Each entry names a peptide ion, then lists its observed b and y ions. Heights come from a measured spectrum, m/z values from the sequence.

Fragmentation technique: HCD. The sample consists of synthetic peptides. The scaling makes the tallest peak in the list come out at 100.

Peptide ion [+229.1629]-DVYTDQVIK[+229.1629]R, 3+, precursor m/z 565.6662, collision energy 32
175.119 [11] y1
323.234 [1] y3 2+
345.197 [10] b1
372.768 [1] y4 2+
436.798 [100] y5 2+
444.266 [10] b2
494.311 [2] y6 2+
532.377 [1] y2
544.835 [3] y7 2+
607.329 [11] b3
626.367 [8] y8 2+
645.461 [3] y3
675.901 [22] y9 2+
708.377 [8] b4
744.529 [1] y4
760.940 [20] b9 2+
823.404 [64] b5
872.588 [1] y5
951.462 [12] b6
987.615 [1] y6
1050.531 [5] b7
1088.662 [2] y7
1163.615 [1] b8

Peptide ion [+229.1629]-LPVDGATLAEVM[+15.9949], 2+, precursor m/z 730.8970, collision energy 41
166.053 [100] y1
265.122 [38] y2
343.254 [62] b1
440.307 [7] b2
539.375 [34] b3
654.402 [76] b4
711.424 [51] b5
782.461 [59] b6
883.509 [82] b7
996.593 [19] b8
1067.630 [16] b9
1196.672 [9] b10

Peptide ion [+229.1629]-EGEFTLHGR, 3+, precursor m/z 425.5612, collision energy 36
175.119 [21] y1
185.103 [32] y3 2+
232.140 [33] y2
241.645 [5] y4 2+
292.169 [2] y5 2+
359.213 [13] b1
369.199 [68] y3
430.225 [1] y7 2+
482.283 [34] y4
545.277 [100] b3
583.331 [19] y5
692.345 [29] b4
730.399 [3] y6
793.393 [11] b5
916.464 [1] y8

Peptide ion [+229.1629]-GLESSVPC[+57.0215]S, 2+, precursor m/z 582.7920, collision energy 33
266.081 [28] y2
287.192 [1] b1
363.133 [100] y3
400.276 [3] b2
529.318 [7] b3
616.350 [9] b4
703.382 [73] b5
802.451 [59] b6

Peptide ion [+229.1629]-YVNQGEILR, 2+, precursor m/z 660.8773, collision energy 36
175.119 [81] y1
288.203 [10] y2
393.234 [63] b1
401.287 [31] y3
492.302 [37] b2
530.330 [3] y4
587.351 [14] y5
606.345 [35] b3
715.410 [10] y6
734.403 [19] b4
791.425 [30] b5
829.453 [28] y7
920.468 [100] b6
928.521 [42] y8
1033.552 [22] b7

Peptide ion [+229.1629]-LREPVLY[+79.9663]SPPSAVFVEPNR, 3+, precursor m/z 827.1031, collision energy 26
175.119 [4] y1
314.703 [6] b3 2+
343.254 [3] b1
386.215 [26] y3
412.763 [38] b5 2+
469.305 [21] b6 2+
499.355 [5] b2
515.257 [10] y4
558.296 [5] y10 2+
590.820 [26] b7 2+
606.822 [100] y11 2+
614.326 [9] y5
628.398 [4] b3
634.336 [87] b8 2+
650.338 [6] y12 2+
682.862 [14] b9 2+
761.394 [26] y6
774.905 [9] b11 2+
810.423 [11] b12 2+
859.958 [30] b13 2+
860.462 [38] y7
931.500 [6] y8
933.492 [17] b14 2+
983.026 [9] b15 2+
1047.547 [21] b16 2+
1115.584 [32] y10
1212.637 [24] y11
1267.665 [24] b8
1299.669 [8] y12
1655.783 [5] y14

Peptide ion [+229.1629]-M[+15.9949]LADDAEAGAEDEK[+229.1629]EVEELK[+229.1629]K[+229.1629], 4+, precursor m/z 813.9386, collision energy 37
367.270 [9] y2 2+
376.276 [39] y1
377.206 [22] b1
423.812 [37] y3 2+
488.334 [31] y4 2+
490.290 [12] b2
552.855 [13] y5 2+
561.327 [9] b3
564.029 [27] y8 3+
602.389 [23] y6 2+
607.043 [100] y9 3+
645.385 [29] y10 3+
666.911 [12] y7 2+
676.354 [10] b4
688.399 [10] y11 3+
712.079 [11] y12 3+
731.086 [21] y13 3+
733.534 [12] y2
754.765 [42] y14 3+
791.381 [20] b5
821.458 [35] y16 3+
845.540 [9] y8 2+
846.618 [8] y3
859.800 [18] y17 3+
862.418 [12] b6
898.143 [8] y18 3+
910.061 [15] y9 2+
921.822 [15] y19 3+
959.516 [15] y20 3+
960.967 [1] b14 2+
967.574 [13] y10 2+
975.660 [6] y4
991.460 [8] b7
1025.488 [2] b15 2+
1062.497 [3] b8
1067.614 [7] y12 2+
1096.125 [26] y13 2+
1104.703 [8] y5
1119.519 [2] b9
1131.643 [18] y14 2+
1139.543 [1] b17 2+
1190.556 [1] b10
1196.165 [7] y15 2+
1203.771 [5] y6
1204.065 [2] b18 2+
1231.683 [5] y16 2+
1260.607 [1] b19 2+
1289.197 [3] y17 2+
1332.814 [3] y7
1346.710 [4] y18 2+
1382.229 [4] y19 2+
1434.626 [3] b12
1438.771 [12] y20 2+
1439.236 [11] b20 2+

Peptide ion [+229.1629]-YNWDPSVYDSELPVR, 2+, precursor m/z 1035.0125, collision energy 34
175.119 [14] y1
371.240 [10] y3
393.234 [18] b1
484.324 [22] y4
507.276 [20] b2
693.356 [8] b3
700.399 [42] y6
808.383 [100] b4
815.426 [4] y7
978.489 [4] y8
992.468 [4] b6
1077.557 [2] y9
1091.536 [6] b7
1254.599 [2] b8
1261.642 [88] y11
1369.626 [10] b9
1376.669 [6] y12
1562.749 [2] y13
1585.701 [4] b11
1676.792 [2] y14

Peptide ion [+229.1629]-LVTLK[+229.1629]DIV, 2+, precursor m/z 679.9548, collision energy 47
231.170 [7] y2
343.254 [100] b1
442.323 [59] b2
507.360 [5] b5 2+
543.370 [52] b3
564.873 [37] b6 2+
656.454 [19] b4
703.455 [22] y4
816.539 [10] y5
917.587 [16] y6
1016.655 [9] y7

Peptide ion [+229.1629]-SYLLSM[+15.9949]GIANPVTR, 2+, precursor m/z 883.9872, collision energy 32
175.119 [43] y1
276.167 [7] y2
317.202 [50] b1
472.288 [36] y4
480.266 [64] b2
586.331 [14] y5
593.350 [100] b3
657.368 [21] y6
706.434 [71] b4
793.466 [36] b5
827.473 [36] y8
997.523 [79] b7
1061.541 [21] y10
1110.607 [57] b8
1174.625 [14] y11
1181.644 [7] b9
1287.709 [7] y12
1295.687 [14] b10